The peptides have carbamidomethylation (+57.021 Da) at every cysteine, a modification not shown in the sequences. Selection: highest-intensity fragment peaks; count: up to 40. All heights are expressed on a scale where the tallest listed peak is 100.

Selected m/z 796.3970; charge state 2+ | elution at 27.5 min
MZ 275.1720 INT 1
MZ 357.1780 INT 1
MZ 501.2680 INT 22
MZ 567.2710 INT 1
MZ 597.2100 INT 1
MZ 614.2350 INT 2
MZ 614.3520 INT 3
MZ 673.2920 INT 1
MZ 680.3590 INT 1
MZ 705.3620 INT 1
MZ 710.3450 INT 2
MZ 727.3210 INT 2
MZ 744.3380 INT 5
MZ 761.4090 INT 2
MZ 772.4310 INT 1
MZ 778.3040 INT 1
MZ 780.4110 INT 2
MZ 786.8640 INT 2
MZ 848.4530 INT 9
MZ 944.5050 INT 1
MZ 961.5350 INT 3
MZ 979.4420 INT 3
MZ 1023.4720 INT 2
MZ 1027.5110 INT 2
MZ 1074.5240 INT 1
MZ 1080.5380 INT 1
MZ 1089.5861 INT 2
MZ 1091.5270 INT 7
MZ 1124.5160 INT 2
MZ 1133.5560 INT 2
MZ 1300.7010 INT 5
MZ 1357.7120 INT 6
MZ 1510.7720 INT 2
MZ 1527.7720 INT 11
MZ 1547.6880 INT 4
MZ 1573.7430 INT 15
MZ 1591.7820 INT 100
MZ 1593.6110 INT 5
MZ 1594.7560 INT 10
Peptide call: M(+15.99)SGPNQISFIPEAGK 99%
Modifications: oxidation on M1
Mass error: +5.2 ppm
Matched intensity: 69%
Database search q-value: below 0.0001
Residues the ladder does not order: M1-S2, P4-N5, P11-E12, A13-K15
Interpreted peaks: 275.1720 [y3], 501.2680 [y5], 614.2350 [b6-NH3], 614.3520 [y6], 727.3210 [b7-NH3], 744.3380 [b7], 761.4090 [y7], 848.4530 [y8], 944.5050 [y9-NH3], 961.5350 [y9], 1089.5861 [y10], 1091.5270 [b10], 1300.7010 [y12], 1357.7120 [y13], 1591.7820 [parent]

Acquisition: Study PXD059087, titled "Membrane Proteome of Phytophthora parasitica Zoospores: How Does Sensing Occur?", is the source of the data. The biological source of the sample is Phytophthora nicotianae. Sample conditions: material: zoospore flagella membrane fraction; time: zoospore stage; medium: V8 liquid medium, then 2% water agar for 7 days, zoospores released in water; extract: membrane-enriched (Mem-PER), SDS-PAGE gel band in-gel tryptic digest. Proteins were cut into peptides with trypsin. What were the spectra measured on? timsTOF Pro.